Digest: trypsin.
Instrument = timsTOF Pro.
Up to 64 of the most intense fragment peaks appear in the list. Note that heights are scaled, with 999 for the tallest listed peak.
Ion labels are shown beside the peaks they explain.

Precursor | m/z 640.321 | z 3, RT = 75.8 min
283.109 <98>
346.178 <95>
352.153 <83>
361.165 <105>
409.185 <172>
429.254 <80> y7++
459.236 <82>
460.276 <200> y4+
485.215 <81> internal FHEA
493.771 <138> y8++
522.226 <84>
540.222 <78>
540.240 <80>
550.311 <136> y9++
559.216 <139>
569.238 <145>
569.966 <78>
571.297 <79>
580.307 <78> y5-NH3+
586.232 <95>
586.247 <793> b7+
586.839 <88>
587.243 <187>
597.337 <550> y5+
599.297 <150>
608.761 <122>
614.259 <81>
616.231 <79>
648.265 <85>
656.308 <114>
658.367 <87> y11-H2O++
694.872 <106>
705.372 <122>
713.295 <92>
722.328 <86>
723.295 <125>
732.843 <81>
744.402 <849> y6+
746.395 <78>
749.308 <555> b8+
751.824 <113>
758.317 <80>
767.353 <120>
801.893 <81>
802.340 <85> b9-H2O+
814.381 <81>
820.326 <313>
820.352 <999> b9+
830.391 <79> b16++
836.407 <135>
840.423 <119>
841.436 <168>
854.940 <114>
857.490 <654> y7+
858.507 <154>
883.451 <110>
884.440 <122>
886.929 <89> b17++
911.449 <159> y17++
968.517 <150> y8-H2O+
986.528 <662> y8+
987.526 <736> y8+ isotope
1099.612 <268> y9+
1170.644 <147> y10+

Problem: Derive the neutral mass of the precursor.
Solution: 1917.941 Da. Working: subtract the proton mass 1.00728 from the m/z, then multiply by 3.

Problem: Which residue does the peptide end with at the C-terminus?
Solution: Lysine, K.

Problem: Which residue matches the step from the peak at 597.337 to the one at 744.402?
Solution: Peak-to-peak difference 147.065; matches phenylalanine (F), residue mass 147.068.

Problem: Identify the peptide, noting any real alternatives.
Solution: PGGGTTDYAIEIFHEALK
Confidence: near certain, 99%

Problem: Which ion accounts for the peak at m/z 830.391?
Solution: m/z 830.391 = b16++; the first 16 residues (PGGGTTDYAIEIFHEA), charge 2+.

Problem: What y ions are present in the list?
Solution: y4, y5, y6, y7, y8, y9, y10 and y17.

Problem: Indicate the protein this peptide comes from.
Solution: L-threonine 3-dehydrogenase, mitochondrial (XAT740_LOCUS25321, A0A814YR58, Adineta ricciae), residues 523 to 540; the same sequence is also encoded elsewhere (other genes: 7).

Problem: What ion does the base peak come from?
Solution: mz=820.352; ion=b9+; description=the first 9 residues (PGGGTTDYA), charge 1+